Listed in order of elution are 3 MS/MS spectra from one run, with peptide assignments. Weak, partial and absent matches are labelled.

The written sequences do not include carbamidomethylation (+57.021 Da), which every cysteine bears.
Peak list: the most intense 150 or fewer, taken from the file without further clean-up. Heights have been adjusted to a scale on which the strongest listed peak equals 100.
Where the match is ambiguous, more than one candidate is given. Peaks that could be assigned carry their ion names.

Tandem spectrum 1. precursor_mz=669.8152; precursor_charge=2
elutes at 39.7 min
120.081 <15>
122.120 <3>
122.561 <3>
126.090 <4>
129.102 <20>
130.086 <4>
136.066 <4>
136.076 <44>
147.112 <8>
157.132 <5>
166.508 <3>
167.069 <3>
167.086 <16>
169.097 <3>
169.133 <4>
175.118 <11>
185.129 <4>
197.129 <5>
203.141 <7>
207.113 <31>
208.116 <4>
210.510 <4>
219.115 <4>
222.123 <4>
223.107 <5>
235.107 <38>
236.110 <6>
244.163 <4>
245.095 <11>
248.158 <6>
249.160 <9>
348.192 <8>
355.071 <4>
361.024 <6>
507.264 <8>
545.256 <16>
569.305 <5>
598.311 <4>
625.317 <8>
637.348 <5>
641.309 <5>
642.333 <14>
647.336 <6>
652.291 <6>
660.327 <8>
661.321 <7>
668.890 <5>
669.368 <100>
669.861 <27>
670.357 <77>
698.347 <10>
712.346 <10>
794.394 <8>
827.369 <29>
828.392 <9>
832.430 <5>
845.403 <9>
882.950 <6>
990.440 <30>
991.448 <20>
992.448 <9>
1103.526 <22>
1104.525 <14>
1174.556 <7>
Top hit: no peptide assigned
Observed mass: 1337.616 Da

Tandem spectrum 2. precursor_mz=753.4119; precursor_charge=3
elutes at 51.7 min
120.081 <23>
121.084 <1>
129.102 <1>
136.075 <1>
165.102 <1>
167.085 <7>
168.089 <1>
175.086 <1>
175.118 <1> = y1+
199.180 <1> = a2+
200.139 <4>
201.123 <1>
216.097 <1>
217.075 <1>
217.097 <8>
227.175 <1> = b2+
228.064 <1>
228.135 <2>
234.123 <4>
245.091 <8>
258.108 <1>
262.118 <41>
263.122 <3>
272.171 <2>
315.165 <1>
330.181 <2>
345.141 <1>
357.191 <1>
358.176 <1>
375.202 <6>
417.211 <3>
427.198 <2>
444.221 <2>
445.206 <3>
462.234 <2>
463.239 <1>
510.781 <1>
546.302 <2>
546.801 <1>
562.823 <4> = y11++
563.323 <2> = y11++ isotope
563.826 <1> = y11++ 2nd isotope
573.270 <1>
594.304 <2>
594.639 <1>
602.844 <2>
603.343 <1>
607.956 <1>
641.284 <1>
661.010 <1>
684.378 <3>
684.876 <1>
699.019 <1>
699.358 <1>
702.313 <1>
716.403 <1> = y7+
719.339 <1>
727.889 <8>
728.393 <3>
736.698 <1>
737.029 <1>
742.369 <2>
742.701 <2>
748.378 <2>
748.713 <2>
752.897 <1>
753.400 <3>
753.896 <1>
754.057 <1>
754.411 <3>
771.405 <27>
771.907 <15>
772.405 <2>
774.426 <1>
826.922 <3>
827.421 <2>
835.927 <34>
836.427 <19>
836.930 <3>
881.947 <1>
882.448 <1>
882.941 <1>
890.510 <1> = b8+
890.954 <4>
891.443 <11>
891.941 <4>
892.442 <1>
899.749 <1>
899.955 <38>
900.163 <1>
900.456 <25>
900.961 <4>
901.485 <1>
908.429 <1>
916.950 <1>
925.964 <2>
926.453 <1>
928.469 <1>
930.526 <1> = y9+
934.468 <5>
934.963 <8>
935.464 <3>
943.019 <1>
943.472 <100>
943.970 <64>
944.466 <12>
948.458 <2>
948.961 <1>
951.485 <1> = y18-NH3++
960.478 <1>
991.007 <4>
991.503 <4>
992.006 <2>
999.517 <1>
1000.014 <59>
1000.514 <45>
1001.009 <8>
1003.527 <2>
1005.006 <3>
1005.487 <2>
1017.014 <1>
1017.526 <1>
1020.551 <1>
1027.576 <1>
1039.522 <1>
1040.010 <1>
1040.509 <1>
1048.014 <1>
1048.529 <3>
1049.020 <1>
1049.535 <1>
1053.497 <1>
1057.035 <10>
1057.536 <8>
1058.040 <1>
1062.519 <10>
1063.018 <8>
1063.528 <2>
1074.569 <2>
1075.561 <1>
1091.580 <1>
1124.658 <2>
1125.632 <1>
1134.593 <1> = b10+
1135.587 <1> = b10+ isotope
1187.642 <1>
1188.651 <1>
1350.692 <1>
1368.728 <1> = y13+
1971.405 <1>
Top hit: LLIQVGHEPM[Oxidation]PPTLGTNVLGR
Confidence: 55%
Alternatives: anything else (45%)
Observed mass: 2257.214 Da

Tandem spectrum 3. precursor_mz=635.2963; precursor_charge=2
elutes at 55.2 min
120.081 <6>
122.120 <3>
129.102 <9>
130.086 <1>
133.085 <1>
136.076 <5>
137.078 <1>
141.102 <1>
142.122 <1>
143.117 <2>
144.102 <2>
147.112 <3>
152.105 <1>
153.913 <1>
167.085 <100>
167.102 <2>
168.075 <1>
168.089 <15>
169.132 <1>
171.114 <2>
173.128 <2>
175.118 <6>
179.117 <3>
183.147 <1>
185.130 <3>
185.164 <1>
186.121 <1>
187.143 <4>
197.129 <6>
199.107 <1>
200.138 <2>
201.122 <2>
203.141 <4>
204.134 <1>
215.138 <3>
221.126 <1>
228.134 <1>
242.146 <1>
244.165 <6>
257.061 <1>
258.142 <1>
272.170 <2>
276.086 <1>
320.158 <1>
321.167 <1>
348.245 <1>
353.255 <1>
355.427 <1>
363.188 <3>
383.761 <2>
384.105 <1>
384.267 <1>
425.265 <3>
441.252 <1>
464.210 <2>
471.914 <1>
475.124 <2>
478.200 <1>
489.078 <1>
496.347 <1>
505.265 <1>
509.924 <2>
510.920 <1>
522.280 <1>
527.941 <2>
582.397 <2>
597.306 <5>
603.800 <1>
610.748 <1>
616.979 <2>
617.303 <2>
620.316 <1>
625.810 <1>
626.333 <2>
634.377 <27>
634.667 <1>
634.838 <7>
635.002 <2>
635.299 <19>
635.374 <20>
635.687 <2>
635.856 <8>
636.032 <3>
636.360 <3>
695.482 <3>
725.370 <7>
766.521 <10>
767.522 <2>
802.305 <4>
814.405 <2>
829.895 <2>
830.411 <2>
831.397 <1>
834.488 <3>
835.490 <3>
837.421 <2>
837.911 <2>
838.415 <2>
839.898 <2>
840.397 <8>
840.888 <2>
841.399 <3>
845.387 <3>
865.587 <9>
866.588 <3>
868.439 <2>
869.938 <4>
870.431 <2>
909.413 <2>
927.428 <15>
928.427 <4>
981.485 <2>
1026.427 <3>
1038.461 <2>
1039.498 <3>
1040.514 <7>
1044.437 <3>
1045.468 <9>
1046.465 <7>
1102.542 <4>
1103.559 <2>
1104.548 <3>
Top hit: unassigned
Observed mass: 1268.578 Da

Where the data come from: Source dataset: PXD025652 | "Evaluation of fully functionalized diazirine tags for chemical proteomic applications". Organism(s): Homo sapiens. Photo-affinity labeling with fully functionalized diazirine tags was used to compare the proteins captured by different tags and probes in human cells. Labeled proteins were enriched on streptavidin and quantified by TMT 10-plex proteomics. The peptides come from proteins digested with trypsin. The peptide ions were fragmented by HCD; the mass spectrometer was Orbitrap Fusion Lumos.